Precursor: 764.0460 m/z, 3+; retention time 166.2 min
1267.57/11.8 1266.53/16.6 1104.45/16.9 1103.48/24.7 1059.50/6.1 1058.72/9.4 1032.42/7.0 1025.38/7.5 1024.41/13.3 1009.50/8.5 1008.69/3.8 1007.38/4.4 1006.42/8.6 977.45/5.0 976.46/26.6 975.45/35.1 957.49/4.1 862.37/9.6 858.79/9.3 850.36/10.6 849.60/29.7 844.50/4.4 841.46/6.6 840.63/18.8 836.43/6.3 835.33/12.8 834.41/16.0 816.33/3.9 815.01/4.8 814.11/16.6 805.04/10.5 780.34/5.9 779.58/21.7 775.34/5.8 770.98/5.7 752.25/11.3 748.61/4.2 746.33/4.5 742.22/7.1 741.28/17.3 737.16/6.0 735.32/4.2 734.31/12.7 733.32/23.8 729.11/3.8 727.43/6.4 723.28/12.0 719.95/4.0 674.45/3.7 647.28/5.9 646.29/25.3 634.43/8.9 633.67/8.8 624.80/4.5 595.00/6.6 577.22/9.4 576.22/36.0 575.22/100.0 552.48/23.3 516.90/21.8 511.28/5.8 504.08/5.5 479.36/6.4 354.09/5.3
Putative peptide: [+229.1629]-DITDTSIGAYW[+3.9949]TSAP[+15.9949]GMVR (prob. 0.75); alternatively [+229.1629]-DITDTSIGAYW[+3.9949]TSAPGM[+15.9949]VR (prob. 0.15)
Protein's organism: Mus musculus
Precursor neutral mass: 2289.116 Da
Peak annotations, assuming the first:
* 575.22 = y5
* 646.29 = y6
* 733.32 = y7
* 1024.41 = y9
* 775.34 = b5
* 862.37 = b6
* 975.45 = b7
* 1032.42 = b8
* 516.90 = b8^2
* 1103.48 = b9
* 552.48 = b9^2
* 1266.53 = b10
* 633.67 = b10^2
* 779.58 = b12^2
* 858.79 = b14^2
* 1058.72 = b18^2
* 816.33 = y8-H2O
* 1006.42 = y9-H2O
* 957.49 = b7-H2O
* 624.80 = b10-H2O^2
* 719.95 = b11-H2O^2
* 849.60 = b14-H2O^2
* 834.41 = y8 or a6
* 576.22 = y5 iso1
* 647.28 = y6 iso1
* 734.31 = y7 iso1
* 976.46 = b7 iso1
* 1025.38 = y9 iso1
* 1104.45 = b9 iso1
* 1267.57 = b10 iso1

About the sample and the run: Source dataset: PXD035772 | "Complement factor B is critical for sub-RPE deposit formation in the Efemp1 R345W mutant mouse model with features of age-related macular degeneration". Derived from Mus musculus. enzyme=trypsin. Instrument used: Orbitrap Fusion Lumos. Fragmentation used: CID. Fragment tolerance: 0.5 m/z.